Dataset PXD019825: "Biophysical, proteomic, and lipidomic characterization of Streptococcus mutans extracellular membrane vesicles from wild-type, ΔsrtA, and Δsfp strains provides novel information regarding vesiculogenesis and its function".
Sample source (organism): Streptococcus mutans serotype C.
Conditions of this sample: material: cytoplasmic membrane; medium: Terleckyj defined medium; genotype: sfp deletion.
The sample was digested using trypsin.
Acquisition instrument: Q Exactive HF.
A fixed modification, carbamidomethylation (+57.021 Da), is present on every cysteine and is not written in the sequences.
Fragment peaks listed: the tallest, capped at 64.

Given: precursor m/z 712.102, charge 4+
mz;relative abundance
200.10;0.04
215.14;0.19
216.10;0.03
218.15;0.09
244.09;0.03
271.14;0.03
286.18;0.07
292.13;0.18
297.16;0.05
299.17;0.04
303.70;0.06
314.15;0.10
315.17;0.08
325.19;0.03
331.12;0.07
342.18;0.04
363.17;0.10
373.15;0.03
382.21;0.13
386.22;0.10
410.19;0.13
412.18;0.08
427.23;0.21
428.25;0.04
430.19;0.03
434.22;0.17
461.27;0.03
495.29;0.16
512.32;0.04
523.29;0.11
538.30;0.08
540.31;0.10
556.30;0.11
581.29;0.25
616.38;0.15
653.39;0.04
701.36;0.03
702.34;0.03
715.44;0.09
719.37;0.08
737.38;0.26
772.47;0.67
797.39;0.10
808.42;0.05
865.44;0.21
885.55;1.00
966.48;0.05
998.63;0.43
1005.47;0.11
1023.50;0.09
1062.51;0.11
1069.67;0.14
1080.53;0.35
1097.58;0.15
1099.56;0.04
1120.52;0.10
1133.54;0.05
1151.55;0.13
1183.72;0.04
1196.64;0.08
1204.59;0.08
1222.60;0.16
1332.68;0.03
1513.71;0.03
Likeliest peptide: TIAAAQYASGADVIYQAAGGTGAGVFSEAK
Reliability: very high, 99%
Bonds covered: 18 of 29; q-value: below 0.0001; From protein: BMP family protein (lpp, Q4U3W7); Precursor neutral mass: 2844.379 Da
Peak assignments: 200.10 is int(AAG); 215.14 is b2; 218.15 is y2; 244.09 is int(GAD); 271.14 is int(AAQ); 286.18 is b3; 331.12 is int(SGAD); 342.18 is int(AAAQ); 363.17 is int(AQY); 428.25 is b5; 434.22 is y4; 538.30 is b6-H2O; 556.30 is b6; 581.29 is y5; 701.36 is b7-H2O; 702.34 is b7-NH3; 719.37 is b7; 737.38 is y7; 808.42 is y8; 865.44 is y9; 966.48 is y10; 1023.50 is y11; 1062.51 is y12-H2O; 1080.53 is y12; 1120.52 is b12; 1133.54 is y13-H2O; 1151.55 is y13; 1204.59 is y14-H2O; 1222.60 is y14; 1332.68 is b14; 1513.71 is y16